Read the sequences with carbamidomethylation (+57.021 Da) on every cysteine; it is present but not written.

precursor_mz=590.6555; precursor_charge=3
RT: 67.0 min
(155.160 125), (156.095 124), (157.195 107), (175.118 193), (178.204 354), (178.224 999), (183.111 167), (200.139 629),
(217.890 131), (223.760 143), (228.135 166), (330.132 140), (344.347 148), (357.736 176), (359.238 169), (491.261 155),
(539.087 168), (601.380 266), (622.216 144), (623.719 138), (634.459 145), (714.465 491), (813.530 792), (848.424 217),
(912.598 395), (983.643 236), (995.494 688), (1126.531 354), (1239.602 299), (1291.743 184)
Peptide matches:
  NLNSDDQAVVLK(gg)ALR (prob. 0.99)
Formula: C74H128N24O26; Bonds covered: 8 of 14; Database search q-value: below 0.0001; Precursor neutral mass: 1768.945 Da; Order taken from the database: N1-L2, N3-Q7, A13-L14
Annotated peaks:
813.530	y6+
200.139	a2+
714.465	y5+
912.598	y7+
601.380	y4+
983.643	y8+
175.118	y1+
357.736	y5++
359.238	y3+
228.135	b2+

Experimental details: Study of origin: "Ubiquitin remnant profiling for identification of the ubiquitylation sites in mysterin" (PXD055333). The sample material stems from Homo sapiens. Recorded for this sample: strain: HEK293T; material: cells; extract: K-ε-GG ubiquitin remnant peptide enrichment. The peptides come from proteins digested with trypsin. The mass spectrometer used was Orbitrap Fusion Lumos, with HCD as the fragmentation method.